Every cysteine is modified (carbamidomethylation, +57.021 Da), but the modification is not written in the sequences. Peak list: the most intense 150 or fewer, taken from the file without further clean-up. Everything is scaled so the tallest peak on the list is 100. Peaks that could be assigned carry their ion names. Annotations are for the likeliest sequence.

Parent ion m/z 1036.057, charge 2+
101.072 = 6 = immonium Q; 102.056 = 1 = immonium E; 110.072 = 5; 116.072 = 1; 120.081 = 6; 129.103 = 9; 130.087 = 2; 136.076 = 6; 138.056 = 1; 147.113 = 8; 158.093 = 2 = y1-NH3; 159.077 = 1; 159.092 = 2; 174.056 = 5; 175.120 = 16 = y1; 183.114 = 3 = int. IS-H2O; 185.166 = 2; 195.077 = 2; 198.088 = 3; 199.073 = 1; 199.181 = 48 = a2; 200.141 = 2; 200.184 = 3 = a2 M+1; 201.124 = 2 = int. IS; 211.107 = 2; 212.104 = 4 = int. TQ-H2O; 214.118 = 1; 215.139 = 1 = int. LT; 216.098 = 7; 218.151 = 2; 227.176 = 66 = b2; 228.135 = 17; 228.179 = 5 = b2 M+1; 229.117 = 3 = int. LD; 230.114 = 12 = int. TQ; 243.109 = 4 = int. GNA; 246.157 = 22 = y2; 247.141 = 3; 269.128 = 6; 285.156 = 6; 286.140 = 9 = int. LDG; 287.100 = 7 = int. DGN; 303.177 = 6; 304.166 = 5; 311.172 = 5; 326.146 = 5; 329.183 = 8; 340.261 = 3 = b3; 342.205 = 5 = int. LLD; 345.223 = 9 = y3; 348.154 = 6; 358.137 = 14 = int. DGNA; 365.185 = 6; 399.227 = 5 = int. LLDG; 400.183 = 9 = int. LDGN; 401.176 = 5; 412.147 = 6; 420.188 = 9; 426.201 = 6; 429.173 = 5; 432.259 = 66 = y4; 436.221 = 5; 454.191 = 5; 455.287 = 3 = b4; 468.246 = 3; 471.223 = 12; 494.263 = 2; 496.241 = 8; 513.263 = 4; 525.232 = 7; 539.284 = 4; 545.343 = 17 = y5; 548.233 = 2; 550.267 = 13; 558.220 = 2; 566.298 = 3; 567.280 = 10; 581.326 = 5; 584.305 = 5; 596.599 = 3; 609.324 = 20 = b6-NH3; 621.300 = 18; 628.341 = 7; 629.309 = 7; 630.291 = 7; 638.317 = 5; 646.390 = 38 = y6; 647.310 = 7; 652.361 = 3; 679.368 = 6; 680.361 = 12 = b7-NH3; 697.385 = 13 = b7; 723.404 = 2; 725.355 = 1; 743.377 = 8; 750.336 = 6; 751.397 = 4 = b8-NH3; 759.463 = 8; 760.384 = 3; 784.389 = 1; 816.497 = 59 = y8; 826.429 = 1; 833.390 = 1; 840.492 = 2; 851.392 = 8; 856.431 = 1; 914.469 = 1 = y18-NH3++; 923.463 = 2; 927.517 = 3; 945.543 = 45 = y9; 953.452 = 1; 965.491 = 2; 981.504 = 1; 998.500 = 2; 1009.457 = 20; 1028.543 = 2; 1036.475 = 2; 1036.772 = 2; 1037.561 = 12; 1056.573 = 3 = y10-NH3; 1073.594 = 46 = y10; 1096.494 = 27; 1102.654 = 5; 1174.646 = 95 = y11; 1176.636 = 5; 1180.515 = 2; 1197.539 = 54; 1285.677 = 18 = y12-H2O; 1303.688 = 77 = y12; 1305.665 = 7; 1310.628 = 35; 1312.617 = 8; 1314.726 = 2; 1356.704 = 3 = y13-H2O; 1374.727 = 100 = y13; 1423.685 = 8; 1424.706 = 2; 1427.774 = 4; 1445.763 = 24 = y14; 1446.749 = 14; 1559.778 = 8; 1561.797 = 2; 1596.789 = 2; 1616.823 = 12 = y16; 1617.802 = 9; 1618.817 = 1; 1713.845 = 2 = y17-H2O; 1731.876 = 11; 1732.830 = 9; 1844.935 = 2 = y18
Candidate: LLLDGNAAETQEGLTISVAR (prob. 99%)
Modifications: none; Intensity explained: 59%; Source protein: Archaic translocase outer mitochondrial membrane 40 (Tb09.211.1240, Q38E31); Position in protein: 80-99; Protein's organism: Trypanosoma brucei; Precursor neutral mass: 2070.099 Da; Stretches of unproven order: G5-N6, G13-L14

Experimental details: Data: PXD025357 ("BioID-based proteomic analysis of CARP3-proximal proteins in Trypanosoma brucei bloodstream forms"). The origin of the sample is Trypanosoma brucei. Sample details: material: cells; time: bloodstream form. Digestion enzyme: trypsin. Analysis was carried out on Q Exactive. Where isotope peaks gave a fragment's charge, it was converted to its singly charged m/z.